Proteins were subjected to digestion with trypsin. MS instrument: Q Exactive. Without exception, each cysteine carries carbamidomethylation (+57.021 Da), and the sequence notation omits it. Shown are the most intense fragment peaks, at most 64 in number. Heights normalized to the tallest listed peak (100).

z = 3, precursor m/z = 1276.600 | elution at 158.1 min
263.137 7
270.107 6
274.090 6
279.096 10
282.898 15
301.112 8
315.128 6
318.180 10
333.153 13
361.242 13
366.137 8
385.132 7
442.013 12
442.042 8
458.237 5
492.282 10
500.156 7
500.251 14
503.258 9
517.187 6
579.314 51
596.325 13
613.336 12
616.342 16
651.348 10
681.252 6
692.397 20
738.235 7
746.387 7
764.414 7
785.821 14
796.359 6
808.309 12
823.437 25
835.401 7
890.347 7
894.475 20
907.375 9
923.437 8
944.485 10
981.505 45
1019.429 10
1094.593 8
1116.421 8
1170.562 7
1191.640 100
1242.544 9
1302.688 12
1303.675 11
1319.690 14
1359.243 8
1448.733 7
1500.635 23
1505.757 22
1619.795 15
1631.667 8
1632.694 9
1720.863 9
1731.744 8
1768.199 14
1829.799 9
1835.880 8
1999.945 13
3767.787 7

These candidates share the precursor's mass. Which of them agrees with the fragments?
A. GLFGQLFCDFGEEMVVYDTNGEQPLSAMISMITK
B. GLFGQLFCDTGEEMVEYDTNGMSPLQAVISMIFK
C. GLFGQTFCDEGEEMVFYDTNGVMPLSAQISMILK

Candidate A.

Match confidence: 0.99
Peak annotations: 263.137 (internal VY), 279.096 (internal YD), 301.112 (internal NGE), 315.128 (internal GEQ), 318.180 (b3), 333.153 (internal FGQ), 361.242 (y3), 492.282 (y4), 500.251 (internal PLSAM), 503.258 (b5), 579.314 (y5), 596.325 (y11^2+), 613.336 (internal PLSAMI), 616.342 (b6), 651.348 (y12-H2O^2+), 692.397 (y6), 746.387 (b7-NH3), 823.437 (y7), 894.475 (y8), 923.437 (b8), 981.505 (y9), 1094.593 (y10), 1191.640 (y11), 1242.544 (b11), 1319.690 (y12), 1448.733 (y13), 1500.635 (b13), 1505.757 (y14), 1619.795 (y15), 1631.667 (b14), 1720.863 (y16), 1829.799 (b16), 1835.880 (y17)